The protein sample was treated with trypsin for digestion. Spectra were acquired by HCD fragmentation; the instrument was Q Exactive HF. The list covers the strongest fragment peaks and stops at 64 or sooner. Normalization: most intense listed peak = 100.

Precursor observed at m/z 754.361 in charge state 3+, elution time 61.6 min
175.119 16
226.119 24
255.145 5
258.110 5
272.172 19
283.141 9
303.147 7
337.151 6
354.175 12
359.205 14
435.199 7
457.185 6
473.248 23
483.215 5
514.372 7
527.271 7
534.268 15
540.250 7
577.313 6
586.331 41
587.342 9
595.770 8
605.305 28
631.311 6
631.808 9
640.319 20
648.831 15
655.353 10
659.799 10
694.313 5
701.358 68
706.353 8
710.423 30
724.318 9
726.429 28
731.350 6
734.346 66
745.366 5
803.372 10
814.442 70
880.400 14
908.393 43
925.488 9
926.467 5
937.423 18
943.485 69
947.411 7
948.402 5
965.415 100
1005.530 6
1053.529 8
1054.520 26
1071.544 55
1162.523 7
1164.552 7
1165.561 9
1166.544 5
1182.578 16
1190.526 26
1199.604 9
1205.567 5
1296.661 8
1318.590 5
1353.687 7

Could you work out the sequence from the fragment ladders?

The precursor ion at m/z 754.361 carries charge 3+, so its neutral mass is 2260.061 Da.

Beginning at water plus a proton (19.018), read the y ions from the C-terminus:
y1 175.119: +156.101 = R
y2 272.172: +97.053 = P
y3 359.205: +87.033 = S
y4 473.248: +114.043 = N
y5 586.331: +113.083 = L/I
y6 701.358: +115.027 = D
y7 814.442: +113.084 = L/I
y8 943.485: +129.043 = E
y9 1071.544: +128.059 = Q
y10 1199.604: +128.060 = Q
y11 1296.661: +97.057 = P
y12 1353.687: +57.026 = G
Step from the final y ion to the whole peptide (MH+): 907.38 = residues left unassigned

The b series goes from the N-terminus, and its starting value is a proton (1.007):
b ion 435.199: +434.192 = residues left unassigned
b ion 534.268: +99.069 = V
b ion 605.305: +71.037 = A
b ion 734.346: +129.041 = E
b ion 908.393: +174.047 = a mass that would fit S + S
b ion 965.415: +57.022 = G
b ion 1190.526: +225.111 = a gap that may be P + Q (this step gives no order)
b ion 1318.590: +128.064 = Q

That gives <434.192>VAE<174.047>GPQQELDLNSPR; these steps do not settle the rest. Read L as L or I.

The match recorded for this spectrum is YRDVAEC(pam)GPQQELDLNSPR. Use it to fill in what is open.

The gap of 434.192 is YRD, calculated 434.191.
The gap of 174.047 is C(pam), calculated 174.046.
Total: 2260.054 Da calculated, 2260.061 Da from the precursor.

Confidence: fairly high, 90%
Identified fragments: 175.119: y1; 226.119: internal PQ; 255.145: y2-NH3; 258.110: internal QE; 272.172: y2; 283.141: internal GPQ; 303.147: b2-NH3; 354.175: internal PQQ; 359.205: y3; 435.199: b3; 457.185: internal C(pam)GPQ; 473.248: y4; 483.215: b8(2+); 527.271: y9-H2O(2+); 534.268: b4; 577.313: a5; 586.331: y5; 595.770: b10(2+); 605.305: b5; 640.319: y11-NH3(2+); 648.831: y11(2+); 659.799: b11(2+); 701.358: y6; 706.353: a6; 724.318: b12(2+); 734.346: b6; 814.442: y7; 880.400: a7; 908.393: b7; 926.467: y8-NH3; 937.423: a8; 943.485: y8; 947.411: b8-H2O; 965.415: b8; 1053.529: y9-H2O; 1054.520: y9-NH3; 1071.544: y9; 1182.578: y10-NH3; 1190.526: b10; 1199.604: y10; 1296.661: y11; 1318.590: b11; 1353.687: y12